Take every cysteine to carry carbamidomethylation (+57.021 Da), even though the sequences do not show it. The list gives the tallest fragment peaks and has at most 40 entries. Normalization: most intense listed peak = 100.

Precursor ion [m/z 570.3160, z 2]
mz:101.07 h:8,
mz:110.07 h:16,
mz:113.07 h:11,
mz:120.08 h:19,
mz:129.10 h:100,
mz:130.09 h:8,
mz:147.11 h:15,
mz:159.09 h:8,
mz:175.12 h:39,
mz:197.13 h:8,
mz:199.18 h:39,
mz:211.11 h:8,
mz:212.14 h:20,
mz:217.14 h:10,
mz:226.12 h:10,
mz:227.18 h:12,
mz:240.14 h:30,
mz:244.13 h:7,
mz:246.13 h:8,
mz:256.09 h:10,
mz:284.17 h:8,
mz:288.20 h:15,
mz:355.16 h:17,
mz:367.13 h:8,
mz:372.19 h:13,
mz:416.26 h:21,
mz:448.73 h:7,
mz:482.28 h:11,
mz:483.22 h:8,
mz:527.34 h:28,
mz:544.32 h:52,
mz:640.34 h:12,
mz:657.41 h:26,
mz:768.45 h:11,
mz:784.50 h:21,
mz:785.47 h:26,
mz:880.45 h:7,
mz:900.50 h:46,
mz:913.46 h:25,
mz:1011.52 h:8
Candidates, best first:
#1 LISWASPTHK (very strong, 99%)
Modifications: none; Error: +3.5 ppm; Explained intensity: 34%; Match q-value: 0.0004
Assignments:
y1-H2O: 129.10
a2: 199.18
y8: 913.46
Imm-H: 110.07
y1: 147.11
y6: 640.34
b2: 227.18
y4: 482.28
y1-NH3: 130.09
Imm-W: 159.09
y2: 284.17

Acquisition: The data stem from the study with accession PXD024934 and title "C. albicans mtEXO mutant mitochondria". The sample was sourced from Candida albicans. The sample: material: isolated mitochondria; extract: FASP trypsin digest. Cleavage enzyme: trypsin. Precursors were fragmented using HCD; instrument: LTQ Orbitrap Elite.